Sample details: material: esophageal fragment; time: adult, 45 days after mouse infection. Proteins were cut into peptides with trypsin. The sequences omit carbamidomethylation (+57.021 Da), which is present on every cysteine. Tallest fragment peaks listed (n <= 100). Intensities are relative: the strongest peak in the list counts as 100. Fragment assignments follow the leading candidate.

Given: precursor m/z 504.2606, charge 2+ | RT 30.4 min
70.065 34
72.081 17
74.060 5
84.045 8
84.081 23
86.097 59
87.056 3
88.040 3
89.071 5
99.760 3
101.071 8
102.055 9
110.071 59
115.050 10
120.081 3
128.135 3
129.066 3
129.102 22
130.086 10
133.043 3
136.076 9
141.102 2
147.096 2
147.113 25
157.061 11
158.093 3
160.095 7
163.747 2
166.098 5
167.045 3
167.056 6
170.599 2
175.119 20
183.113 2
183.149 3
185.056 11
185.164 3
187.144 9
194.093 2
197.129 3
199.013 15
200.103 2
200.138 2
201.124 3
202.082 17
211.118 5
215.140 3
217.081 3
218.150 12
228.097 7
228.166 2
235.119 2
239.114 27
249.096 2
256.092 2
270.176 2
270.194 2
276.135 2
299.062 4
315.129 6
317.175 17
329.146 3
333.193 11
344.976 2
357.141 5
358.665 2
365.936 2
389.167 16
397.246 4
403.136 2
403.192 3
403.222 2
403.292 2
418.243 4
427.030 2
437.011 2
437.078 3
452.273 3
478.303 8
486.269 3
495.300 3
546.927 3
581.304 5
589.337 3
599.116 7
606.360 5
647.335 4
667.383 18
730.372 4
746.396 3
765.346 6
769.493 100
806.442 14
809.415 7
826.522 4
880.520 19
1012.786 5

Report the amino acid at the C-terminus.
Lysine, written K.

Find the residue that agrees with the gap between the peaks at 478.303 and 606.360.
A residue mass of 128.059, that of glutamine (Q), matches the observed gap of 128.057.

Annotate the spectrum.
y1 147.113 | y2 218.150 | y4 478.303 | y5 606.360 | y7 806.442 | b2 202.082 | y1-H2O 129.102 | y1-NH3 130.086 | y2-H2O 200.138 | y2-NH3 201.124 | y5-NH3 589.337 | b2-NH3 185.056 | b3-NH3 256.092 | NAE internal 315.129 | AEQ internal 329.146 | imm E-H2O 84.045 | imm K-NH3 84.081 | imm L/I 86.097 | imm N 87.056 | imm Q 101.071 | imm E 102.055 | imm F 120.081

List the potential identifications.
SNAEQFIAK
How sure: almost certain